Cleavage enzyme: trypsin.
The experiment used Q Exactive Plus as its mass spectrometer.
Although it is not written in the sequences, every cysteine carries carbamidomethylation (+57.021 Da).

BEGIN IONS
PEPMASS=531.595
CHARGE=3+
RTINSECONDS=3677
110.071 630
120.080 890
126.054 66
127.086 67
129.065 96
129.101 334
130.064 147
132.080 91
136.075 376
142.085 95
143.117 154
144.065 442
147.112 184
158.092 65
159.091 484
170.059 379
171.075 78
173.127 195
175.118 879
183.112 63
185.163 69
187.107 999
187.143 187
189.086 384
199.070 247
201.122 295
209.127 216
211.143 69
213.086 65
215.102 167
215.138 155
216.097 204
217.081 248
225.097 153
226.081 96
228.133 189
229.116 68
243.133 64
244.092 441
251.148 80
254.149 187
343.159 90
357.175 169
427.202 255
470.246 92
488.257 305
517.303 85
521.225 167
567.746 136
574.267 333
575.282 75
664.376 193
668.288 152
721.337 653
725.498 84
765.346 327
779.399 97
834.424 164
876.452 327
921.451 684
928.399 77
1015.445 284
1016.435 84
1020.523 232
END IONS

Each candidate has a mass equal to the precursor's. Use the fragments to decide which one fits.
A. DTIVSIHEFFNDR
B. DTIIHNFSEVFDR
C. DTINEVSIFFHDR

DTINEVSIFFHDR, choice C.

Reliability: firm, 99%
Assigned peaks:
immonium H 110.071
immonium F 120.080
y1-NH3 158.092
y1 175.118
a2 189.086
b2-H2O 199.070
b2 217.081
internal NEV 343.159
internal INE 357.175
y3 427.202
y4 574.267
y9++ 575.282
y5 721.337
y6 834.424
y7 921.451
y8 1020.523
Further peaks fit a co-eluting peptide: DVLLHSYPFCWR (3+, m/z 531.59): b2 215.102, y3 521.225, y4 668.288, y5 765.346, y7 1015.445